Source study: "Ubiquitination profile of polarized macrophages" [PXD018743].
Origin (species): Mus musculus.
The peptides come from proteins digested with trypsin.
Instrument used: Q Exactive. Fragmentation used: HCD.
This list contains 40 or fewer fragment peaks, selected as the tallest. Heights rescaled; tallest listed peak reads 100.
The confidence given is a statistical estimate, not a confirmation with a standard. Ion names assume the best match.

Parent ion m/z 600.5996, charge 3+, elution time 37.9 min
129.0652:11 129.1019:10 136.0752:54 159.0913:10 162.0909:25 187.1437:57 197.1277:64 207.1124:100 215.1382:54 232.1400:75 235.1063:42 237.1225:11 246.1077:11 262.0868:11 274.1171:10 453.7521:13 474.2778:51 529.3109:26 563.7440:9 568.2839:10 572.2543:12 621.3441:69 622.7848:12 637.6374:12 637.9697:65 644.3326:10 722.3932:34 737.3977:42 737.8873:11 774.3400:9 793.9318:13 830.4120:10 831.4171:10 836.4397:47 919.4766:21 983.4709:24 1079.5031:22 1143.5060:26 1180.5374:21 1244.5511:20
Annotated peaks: {"y_2": 232.1400, "y_3": 474.2778, "y_4": 621.3441, "y_5": 722.3932, "y_6": 836.4397, "y_7": 983.4709, "y_8": 1143.5060, "y_8++": 572.2543, "y_9": 1244.5511, "y_9++": 622.7848, "b_2": 235.1063, "y_7-CH4SO": 919.4766, "y_8-CH4SO": 1079.5031, "y_8-NH3++": 563.7440, "y_12-H2O++": 774.3400, "b_3-H2O": 274.1171, "a_2": 207.1124, "int SGT": 246.1077, "int TC[+57.0215]": 262.0868, "immonium Y": 136.0752}
Rank 1: FSGTYTC[+57.0215]M[+15.9949]NTFK[+114.0429]GR
Posterior probability: 99%
Runners-up: none found
Modified residues: carbamidomethylation on C7, oxidation on M8 and a diglycine remnant of ubiquitin on K12
Formula: C76H114N22O25S2
Bonds covered: 9 of 13
Observed mass: 1798.777 Da